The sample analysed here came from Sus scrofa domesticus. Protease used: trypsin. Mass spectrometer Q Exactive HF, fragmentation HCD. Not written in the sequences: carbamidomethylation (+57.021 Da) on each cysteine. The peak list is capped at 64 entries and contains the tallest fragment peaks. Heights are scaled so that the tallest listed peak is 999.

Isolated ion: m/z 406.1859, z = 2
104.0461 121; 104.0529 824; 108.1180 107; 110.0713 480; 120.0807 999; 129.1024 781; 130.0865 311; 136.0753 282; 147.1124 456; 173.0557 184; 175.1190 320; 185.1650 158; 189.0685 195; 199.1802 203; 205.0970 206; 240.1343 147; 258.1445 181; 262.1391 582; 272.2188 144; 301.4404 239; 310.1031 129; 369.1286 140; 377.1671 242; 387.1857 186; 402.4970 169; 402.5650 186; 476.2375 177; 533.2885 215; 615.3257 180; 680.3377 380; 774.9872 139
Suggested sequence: MGFVDDK - 99%
PTMs: none
Chemical formula: C35H54N8O12S
Precursor mass error: -1.2 ppm
Share of listed intensity explained: 53%
Backbone bonds with an ion: 5 of 6
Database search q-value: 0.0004
Precursor neutral mass: 810.357 Da
Residues the ladder does not order: M1-G2
Peak assignments: 120.0807 immonium F, 104.0529 immonium M, 129.1024 y1-18, 262.1391 y2, 147.1124 y1, 130.0865 y1-17, 377.1671 y3, 205.0970 GF internal, 189.0685 b2, 476.2375 y4